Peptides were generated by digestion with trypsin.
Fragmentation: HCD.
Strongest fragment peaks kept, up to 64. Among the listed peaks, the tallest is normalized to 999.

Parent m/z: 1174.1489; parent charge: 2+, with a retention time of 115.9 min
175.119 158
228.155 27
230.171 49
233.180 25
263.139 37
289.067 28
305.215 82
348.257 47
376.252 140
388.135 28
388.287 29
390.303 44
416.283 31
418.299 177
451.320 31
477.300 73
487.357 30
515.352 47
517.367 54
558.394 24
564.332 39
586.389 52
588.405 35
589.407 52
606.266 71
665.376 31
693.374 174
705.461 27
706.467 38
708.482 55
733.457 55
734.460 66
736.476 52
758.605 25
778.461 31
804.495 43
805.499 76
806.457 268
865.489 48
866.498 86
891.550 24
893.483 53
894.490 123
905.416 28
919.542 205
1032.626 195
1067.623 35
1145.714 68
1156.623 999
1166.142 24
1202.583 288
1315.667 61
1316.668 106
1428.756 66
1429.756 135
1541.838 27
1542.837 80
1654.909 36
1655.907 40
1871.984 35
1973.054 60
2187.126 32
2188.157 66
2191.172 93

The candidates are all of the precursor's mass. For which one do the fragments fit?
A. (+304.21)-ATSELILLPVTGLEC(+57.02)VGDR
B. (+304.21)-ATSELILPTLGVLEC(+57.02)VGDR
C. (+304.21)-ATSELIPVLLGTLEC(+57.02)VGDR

Answer A: (+304.21)-ATSELILLPVTGLEC(+57.02)VGDR.

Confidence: confident, 99%
Annotated peaks: 1202.583 is y11; 806.457 is b5; 919.542 is b6; 1032.626 is b7; 693.374 is b4; 175.119 is y1; 376.252 is b1; 305.215 is whole tag; 477.300 is b2; 606.266 is y5; 1145.714 is b8; 1428.756 is y13; 1315.667 is y12; 348.257 is a1; 1655.907 is y15 isotope; 564.332 is b3; 1654.909 is y15; 778.461 is a5; 665.376 is a4; 905.416 is y8; 1541.838 is y14; 891.550 is a6